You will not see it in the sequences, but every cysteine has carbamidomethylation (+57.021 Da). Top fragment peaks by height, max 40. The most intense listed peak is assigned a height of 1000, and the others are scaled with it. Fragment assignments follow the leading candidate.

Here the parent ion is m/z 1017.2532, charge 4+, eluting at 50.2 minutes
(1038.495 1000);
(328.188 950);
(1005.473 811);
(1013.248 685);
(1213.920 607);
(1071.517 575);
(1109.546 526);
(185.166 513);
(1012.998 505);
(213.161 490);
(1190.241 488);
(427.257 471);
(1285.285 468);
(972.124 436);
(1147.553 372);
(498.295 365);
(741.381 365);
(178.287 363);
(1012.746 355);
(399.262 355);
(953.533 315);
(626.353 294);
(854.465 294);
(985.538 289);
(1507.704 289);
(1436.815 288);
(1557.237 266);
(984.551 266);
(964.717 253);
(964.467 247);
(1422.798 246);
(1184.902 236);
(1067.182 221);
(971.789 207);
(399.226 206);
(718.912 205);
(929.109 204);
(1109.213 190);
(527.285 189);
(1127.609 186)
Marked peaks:
y9 984.551
y10 1127.609
y13 1436.815
y13^2 718.912
y18^2 985.538
y26^3 971.789
y27^2 1507.704
y27^3 1005.473
y28^2 1557.237
y28^3 1038.495
y29^3 1071.517
y30^3 1109.213
y31^3 1147.553
y32^3 1190.241
y33^3 1213.920
y35^3 1285.285
b2 213.161
b3 328.188
b4 427.257
b5 498.295
b6 626.353
b7 741.381
b8 854.465
b9 953.533
a2 185.166
a4 399.262
precursor-H2O^4 1012.746
precursor-NH3^4 1012.998
y26^3 iso1 972.124
precursor-NH3^4 iso1 1013.248
y30^3 iso1 1109.546
Proposed sequence: LVDVAQDLVVTEDDCGTHEGIMMTPVIE[+14.0157]GGDVKE[+14.0157]PLR
Confidence in the match: 25%
Other possibilities: LVDVAQDLVVTEDDCGTHEGIMMTPVIE[+14.0157]GGD[+14.0157]VKEPLR (10%)
The fragments leave the site open.

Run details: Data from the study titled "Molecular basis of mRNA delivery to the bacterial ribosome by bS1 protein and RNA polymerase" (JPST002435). This sample is of Escherichia coli origin. The protease here was trypsin. Instrument: Orbitrap Fusion Lumos (fragmentation by HCD).